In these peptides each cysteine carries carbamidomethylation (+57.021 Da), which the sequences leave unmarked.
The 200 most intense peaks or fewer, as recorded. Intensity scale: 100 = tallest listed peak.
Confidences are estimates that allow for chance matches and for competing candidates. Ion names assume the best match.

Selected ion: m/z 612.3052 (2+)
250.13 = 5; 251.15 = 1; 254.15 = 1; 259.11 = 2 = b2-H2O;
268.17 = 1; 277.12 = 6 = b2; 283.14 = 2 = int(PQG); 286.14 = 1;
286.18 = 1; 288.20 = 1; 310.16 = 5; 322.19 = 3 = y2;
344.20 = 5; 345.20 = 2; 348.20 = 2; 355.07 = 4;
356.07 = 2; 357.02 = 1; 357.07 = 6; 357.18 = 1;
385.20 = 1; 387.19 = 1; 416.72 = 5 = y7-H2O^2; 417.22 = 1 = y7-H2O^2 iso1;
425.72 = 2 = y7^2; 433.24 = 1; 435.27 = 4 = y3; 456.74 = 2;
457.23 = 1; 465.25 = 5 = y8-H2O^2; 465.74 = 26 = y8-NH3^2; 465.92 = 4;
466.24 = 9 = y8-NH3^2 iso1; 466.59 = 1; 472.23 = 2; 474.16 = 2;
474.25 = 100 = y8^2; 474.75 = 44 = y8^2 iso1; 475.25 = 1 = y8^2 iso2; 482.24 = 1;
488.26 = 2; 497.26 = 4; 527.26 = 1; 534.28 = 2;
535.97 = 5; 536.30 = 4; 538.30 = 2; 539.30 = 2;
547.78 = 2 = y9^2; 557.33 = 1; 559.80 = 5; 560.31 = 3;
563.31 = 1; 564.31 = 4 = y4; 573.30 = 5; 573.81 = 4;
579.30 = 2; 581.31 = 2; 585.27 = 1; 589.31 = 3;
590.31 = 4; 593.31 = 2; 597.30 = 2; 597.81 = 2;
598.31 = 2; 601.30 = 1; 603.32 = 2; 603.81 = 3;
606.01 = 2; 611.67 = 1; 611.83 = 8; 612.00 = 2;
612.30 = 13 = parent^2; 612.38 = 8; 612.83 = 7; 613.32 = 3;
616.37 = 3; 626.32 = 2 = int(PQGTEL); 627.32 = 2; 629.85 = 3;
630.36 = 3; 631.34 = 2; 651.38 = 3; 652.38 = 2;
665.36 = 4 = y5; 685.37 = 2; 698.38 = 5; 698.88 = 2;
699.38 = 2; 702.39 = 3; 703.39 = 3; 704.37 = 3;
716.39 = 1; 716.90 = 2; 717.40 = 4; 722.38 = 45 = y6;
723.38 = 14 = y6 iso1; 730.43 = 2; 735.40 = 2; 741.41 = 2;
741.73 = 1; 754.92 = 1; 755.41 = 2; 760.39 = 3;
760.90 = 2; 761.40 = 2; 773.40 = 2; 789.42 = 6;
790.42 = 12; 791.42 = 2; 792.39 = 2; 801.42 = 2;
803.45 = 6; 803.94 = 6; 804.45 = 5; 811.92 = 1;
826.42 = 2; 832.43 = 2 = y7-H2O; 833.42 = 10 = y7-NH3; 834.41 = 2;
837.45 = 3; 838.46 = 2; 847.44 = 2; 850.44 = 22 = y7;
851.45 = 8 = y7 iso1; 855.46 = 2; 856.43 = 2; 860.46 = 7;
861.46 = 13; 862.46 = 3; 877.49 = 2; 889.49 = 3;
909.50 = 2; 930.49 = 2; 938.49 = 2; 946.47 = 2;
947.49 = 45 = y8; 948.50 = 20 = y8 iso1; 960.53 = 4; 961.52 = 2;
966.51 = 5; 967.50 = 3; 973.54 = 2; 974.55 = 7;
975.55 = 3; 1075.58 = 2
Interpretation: EFPQGTELFR (confident, 99%)
Modified residues: none
Chemical formula: C56H82N14O17
Monoisotopic mass: 1222.5982 Da
Bonds covered: 8 of 9
Observed mass: 1222.596 Da

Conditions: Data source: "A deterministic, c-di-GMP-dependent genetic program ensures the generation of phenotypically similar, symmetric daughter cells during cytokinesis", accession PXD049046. Sample origin: Myxococcus xanthus. The study asks how the diguanylate cyclase DmxA is recruited to the cell division site in Myxococcus xanthus and how its cytokinesis-timed c-di-GMP burst yields phenotypically similar daughter cells. Proximity labelling with miniTurbo-tagged baits (DmxA, FtsK) versus an sfGFP-miniTurbo control was used in cephalexin-treated cells to find divisome partners. Sample details: material: cells; treatment: biotin 100 µM and cephalexin 35 µg/ml; time: 4 h; medium: 1% CTT liquid medium; extract: streptavidin enrichment of biotinylated proteins, on-bead tryptic digest. For digestion, trypsin was used. For these measurements the instrument was Orbitrap Exploris 480 and fragmentation was done by HCD.